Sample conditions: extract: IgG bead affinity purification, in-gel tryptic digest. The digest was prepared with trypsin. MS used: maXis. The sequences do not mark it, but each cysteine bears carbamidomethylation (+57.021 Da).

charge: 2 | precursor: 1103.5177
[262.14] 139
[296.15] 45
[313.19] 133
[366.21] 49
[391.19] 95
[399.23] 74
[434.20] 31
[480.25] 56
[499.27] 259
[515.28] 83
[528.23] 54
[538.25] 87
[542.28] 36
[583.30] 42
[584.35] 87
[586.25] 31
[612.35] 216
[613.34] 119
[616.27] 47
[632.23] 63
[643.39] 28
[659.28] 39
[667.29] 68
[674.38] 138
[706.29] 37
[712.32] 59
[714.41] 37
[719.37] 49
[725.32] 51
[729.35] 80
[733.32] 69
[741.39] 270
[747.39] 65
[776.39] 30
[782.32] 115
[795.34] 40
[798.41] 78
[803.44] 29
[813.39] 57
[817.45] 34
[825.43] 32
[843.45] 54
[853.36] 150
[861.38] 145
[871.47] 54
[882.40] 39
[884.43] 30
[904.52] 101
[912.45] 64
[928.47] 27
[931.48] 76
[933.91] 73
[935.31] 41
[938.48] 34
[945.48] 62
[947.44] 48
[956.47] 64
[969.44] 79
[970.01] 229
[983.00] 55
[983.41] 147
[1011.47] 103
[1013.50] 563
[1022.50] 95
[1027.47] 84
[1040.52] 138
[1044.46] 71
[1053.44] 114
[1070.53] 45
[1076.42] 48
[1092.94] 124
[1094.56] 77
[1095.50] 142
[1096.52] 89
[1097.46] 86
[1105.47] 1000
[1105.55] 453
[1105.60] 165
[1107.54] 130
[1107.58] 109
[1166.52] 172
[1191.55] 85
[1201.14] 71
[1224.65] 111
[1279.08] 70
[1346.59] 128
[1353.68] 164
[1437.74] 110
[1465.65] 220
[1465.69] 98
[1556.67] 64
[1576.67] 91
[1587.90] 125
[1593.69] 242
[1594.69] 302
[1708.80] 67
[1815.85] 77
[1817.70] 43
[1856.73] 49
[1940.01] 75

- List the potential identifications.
  AIQWLEGNQLAEADEFEDK
Confidence: 99%

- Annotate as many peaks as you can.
  262.14: y2+; 313.19: b3+; 391.19: y3+; 499.27: b4+; 538.25: y4+; 612.35: b5+; 667.29: y5+; 733.32: y13++; 741.39: b6+; 782.32: y6+; 798.41: b7+; 853.36: y7+; 912.45: b8+; 947.44: y16++; 1011.47: y17++; 1022.50: b9-H2O+; 1040.52: b9+; 1053.44: y9+; 1166.52: y10+; 1224.65: b11+; 1353.68: b12+; 1465.65: y13+; 1576.67: y14-H2O+; 1594.69: y14+; 1815.85: b16+

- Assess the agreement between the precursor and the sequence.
  The m/z calculates to 1103.5186, so the error is -0.8 ppm.

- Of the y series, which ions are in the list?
  y2, y3, y4, y5, y6, y7, y9, y10, y13, y14, y16 and y17.